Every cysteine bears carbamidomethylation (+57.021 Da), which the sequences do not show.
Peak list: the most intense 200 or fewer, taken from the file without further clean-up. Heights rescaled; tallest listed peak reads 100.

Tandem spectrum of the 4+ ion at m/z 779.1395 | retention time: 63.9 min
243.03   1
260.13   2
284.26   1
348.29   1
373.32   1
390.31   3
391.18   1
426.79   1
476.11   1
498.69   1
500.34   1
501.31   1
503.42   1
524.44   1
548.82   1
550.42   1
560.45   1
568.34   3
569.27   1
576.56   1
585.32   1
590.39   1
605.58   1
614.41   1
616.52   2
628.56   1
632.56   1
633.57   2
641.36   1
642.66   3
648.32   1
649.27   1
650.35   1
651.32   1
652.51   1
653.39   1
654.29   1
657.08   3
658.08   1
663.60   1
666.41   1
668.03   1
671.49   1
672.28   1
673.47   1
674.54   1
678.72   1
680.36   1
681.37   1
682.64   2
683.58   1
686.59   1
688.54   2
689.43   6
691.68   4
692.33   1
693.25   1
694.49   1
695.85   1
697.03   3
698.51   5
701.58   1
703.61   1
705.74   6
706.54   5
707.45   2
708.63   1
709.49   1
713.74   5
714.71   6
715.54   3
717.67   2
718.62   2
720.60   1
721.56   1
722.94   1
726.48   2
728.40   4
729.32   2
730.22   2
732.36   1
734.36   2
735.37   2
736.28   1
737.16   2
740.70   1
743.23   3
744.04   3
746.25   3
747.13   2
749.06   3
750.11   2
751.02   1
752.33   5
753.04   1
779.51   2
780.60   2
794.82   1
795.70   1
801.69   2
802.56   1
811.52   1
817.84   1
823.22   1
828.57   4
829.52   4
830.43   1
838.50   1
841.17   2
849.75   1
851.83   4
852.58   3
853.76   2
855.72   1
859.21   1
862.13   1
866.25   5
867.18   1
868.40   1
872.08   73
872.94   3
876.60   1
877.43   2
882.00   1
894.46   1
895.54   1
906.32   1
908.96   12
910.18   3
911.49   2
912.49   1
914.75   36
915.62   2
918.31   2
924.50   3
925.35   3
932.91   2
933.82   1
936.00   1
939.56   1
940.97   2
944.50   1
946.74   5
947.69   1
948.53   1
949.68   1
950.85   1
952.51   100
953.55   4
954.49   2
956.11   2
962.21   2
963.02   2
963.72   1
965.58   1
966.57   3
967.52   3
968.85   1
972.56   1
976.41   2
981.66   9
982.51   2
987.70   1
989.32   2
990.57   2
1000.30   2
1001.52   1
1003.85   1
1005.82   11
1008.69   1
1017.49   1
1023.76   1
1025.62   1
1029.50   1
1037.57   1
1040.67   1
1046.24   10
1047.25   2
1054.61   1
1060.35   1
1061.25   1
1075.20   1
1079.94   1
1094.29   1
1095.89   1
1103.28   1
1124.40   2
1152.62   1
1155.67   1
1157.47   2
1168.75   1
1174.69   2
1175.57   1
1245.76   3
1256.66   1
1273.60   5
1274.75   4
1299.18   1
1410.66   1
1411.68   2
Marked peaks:
* 260.13 = b2
* 390.31 = y6++
* 872.08 = y23+++
* 914.75 = y24+++
* 924.50 = b8
* 952.51 = y25+++
* 981.66 = y17++
* 1005.82 = y26+++
* 1046.24 = y18++
Interpretation: VCLQPIRGVEGSDYINASFIDGYRQQK
Estimated confidence: 0.50
Next best: VCLQPIRGVEGSDYINASFLDGYRQQK, probability 0.50
Neutral mass: 3112.529 Da

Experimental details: Species listed for the study: Mus musculus and Rattus norvegicus. Experimental condition: material: brain membrane fraction; treatment: affinity purification with anti-NRX1-3; method: Orbitrap Elite, CID top10. Enzyme: trypsin. Precursors were fragmented using CID. Fragment tolerance: 0.5 m/z.